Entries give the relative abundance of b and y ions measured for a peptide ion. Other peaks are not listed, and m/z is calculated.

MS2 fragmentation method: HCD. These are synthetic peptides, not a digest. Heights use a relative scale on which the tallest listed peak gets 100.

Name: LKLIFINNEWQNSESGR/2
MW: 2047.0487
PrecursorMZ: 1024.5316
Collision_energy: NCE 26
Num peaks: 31
175.119 4 y_1
232.140 11 y_2
242.186 32 b_2
319.172 29 y_3
355.270 41 b_3
448.215 9 y_4
468.354 43 b_4
535.247 19 y_5
615.423 47 b_5
649.290 32 y_6
728.507 61 b_6
777.349 38 y_7
790.858 4 y_13^2+
842.550 17 b_7
847.400 4 y_14^2+
903.942 18 y_15^2+
956.593 13 b_8
963.428 47 y_8
967.990 19 y_16^2+
1085.635 21 b_9
1092.470 28 y_9
1206.513 35 y_10
1271.715 10 b_10
1320.556 100 y_11
1399.773 10 b_11
1433.640 52 y_12
1513.816 4 b_12
1580.709 64 y_13
1693.793 12 y_14
1729.891 5 b_14
1806.877 3 y_15

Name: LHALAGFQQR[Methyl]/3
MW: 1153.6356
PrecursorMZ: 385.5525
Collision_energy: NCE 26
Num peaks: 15
189.135 18 y_1
223.130 3 y_3^2+
251.150 18 b_2
296.664 6 y_4^2+
317.193 61 y_2
322.187 31 b_3
435.271 16 b_4
445.252 100 y_3
506.309 11 b_5
521.283 2 y_9^2+
563.330 81 b_6
592.320 10 y_4
649.342 10 y_5
710.398 10 b_7
720.379 2 y_6

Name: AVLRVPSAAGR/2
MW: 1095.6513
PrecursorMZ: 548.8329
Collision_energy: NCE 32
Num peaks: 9
171.113 22 b_2
175.119 33 y_1
440.298 22 b_4
539.366 11 b_5
558.299 100 y_6
657.368 44 y_7
794.488 11 b_8
865.525 11 b_9
922.547 22 b_10

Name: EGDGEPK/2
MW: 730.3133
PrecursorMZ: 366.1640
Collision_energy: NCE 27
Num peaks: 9
147.113 16 y_1
187.071 14 b_2
244.166 100 y_2
273.132 7 y_5^2+
302.098 7 b_3
373.208 1 y_3
430.230 30 y_4
545.257 19 y_5
602.278 13 y_6

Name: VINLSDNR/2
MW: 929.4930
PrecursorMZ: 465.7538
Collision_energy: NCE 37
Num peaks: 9
175.119 15 y_1
213.160 24 b_2
289.162 100 y_2
327.203 11 b_3
404.189 7 y_3
491.221 31 y_4
604.305 24 y_5
718.348 88 y_6
831.432 9 y_7

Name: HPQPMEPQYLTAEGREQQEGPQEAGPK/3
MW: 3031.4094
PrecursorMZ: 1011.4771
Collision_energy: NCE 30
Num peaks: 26
235.119 81 b_2
244.166 13 y_2
301.187 23 y_3
363.178 13 b_3
372.224 26 y_4
501.267 6 y_5
720.313 5 b_6
726.378 6 y_7
755.866 11 y_14^2+
783.400 16 y_8
855.906 3 y_16^2+
906.430 6 y_17^2+
912.442 5 y_9
962.972 5 y_18^2+
1044.503 6 y_19^2+
1108.533 3 y_20^2+
1125.516 3 b_19^2+
1157.059 48 y_21^2+
1221.572 8 b_10
1287.100 5 y_23^2+
1322.620 6 b_11
1331.104 3 b_23^2+
1335.627 100 y_24^2+
1395.133 3 b_25^2+
1399.656 15 y_25^2+
1448.182 6 y_26^2+

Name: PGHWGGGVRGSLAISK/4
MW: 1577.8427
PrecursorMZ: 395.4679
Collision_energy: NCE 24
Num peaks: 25
146.574 4 b_3^2+
147.113 20 y_1
155.081 2 b_2
234.145 29 y_2
239.614 10 b_4^2+
268.124 10 b_5^2+
292.140 34 b_3
302.156 2 b_9^3+
347.229 8 y_3
348.877 1 y_11^3+
350.174 3 b_11^3+
387.869 5 b_12^3+
411.548 5 b_13^3+
418.266 6 y_4
429.910 9 y_13^3+
475.597 3 y_14^3+
494.301 8 y_10^2+
494.604 47 y_15^3+
522.812 75 y_11^2+
524.757 16 b_11^2+
551.322 69 y_12^2+
581.299 40 b_12^2+
616.818 100 b_13^2+
644.362 24 y_13^2+
673.360 12 b_14^2+

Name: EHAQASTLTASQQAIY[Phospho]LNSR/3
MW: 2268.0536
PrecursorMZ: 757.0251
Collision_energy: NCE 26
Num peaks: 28
175.119 3 y_1
262.151 6 y_2
376.194 14 y_3
423.199 18 y_6^2+
458.718 14 y_7^2+
470.230 15 b_9^2+
489.278 19 y_4
505.749 7 b_10^2+
522.747 11 y_8^2+
549.265 11 b_11^2+
586.777 5 y_9^2+
613.294 13 b_12^2+
624.274 4 b_6
630.293 4 y_10^2+
677.323 37 b_13^2+
712.842 40 b_14^2+
725.321 5 b_7
732.308 75 y_5
838.405 27 b_8
845.392 79 y_6
916.429 100 y_7
939.453 19 b_9
1010.490 25 b_10
1044.487 22 y_8
1097.522 15 b_11
1225.581 7 b_12
1259.578 11 y_10
1353.639 5 b_13